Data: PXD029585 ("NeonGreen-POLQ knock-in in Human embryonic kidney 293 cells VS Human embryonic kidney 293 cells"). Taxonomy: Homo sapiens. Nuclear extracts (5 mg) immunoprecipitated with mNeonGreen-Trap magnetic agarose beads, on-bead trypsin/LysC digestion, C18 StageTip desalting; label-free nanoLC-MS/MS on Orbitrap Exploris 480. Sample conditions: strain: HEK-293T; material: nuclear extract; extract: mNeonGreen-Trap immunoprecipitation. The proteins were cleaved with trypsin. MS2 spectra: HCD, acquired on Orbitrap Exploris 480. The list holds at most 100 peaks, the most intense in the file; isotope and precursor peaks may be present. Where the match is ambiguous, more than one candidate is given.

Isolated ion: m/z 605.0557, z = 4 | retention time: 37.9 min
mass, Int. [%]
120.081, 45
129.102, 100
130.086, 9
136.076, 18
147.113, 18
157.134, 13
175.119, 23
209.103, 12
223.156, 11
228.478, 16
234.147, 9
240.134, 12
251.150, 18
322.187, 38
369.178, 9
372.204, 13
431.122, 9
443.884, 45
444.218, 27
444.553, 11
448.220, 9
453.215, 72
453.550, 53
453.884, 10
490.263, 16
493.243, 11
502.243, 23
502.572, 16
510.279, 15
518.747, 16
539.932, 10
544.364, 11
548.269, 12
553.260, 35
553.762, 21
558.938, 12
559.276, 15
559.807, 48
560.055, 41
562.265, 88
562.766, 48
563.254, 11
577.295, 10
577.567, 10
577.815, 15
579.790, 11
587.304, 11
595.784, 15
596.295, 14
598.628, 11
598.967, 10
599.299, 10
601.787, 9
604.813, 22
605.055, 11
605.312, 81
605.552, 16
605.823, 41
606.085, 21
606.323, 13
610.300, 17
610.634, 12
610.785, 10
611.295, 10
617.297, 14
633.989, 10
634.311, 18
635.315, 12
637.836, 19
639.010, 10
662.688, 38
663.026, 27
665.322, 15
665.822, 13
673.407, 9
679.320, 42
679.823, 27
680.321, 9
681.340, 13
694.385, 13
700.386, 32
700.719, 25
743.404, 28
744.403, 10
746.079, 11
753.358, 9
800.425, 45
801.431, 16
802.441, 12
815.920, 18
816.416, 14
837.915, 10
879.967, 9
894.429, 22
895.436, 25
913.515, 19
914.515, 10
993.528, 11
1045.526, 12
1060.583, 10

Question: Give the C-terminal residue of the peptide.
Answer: Residue: lysine (K).

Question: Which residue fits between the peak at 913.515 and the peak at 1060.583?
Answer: Subtraction gives 147.068, which matches the residue mass of phenylalanine (F) (147.068).

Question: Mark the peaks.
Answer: 147.113 is y1, 234.147 is y2, 490.263 is y6, 743.404 is y9, 372.204 is y9^2, 800.425 is y10, 913.515 is y11, 1060.583 is y12, 895.436 is y19^2, 518.747 is b9^2, 562.265 is b10^2, 610.785 is b11^2, 679.320 is b12^2, 453.215 is b12^3, 502.243 is b13^3, 539.932 is b14^3, 837.915 is b15^2, 558.938 is b15^3, 610.300 is b17^3, 681.340 is b20^3, 129.102 is y1-H2O, 130.086 is y1-NH3, 611.295 is b5-NH3, 553.260 is b10-H2O^2, 601.787 is b11-H2O^2, 605.055 is prec^4, 120.081 is Imm-F, 453.550 is b12^3+i, 453.884 is b12^3+2i, 553.762 is b10-H2O^2+i, 559.276 is b15^3+i, 562.766 is b10^2+i, 610.634 is b17^3+i, 679.823 is b12^2+i, 680.321 is b12^2+2i, 744.403 is y9+i, 801.431 is y10+i, 802.441 is y10+2i, 914.515 is y11+i

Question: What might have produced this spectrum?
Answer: RRNNSSSSFSPHFLGPGVGGAASK [near certain, 99%]

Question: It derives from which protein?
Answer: 3'-5' RNA nuclease TATDN2 (TATDN2, Q93075), residues 76 to 99.

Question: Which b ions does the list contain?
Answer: b9, b10, b11, b12, b13, b14, b15, b17 and b20.

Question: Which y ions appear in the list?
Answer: y1, y2, y6, y9, y10, y11, y12 and y19.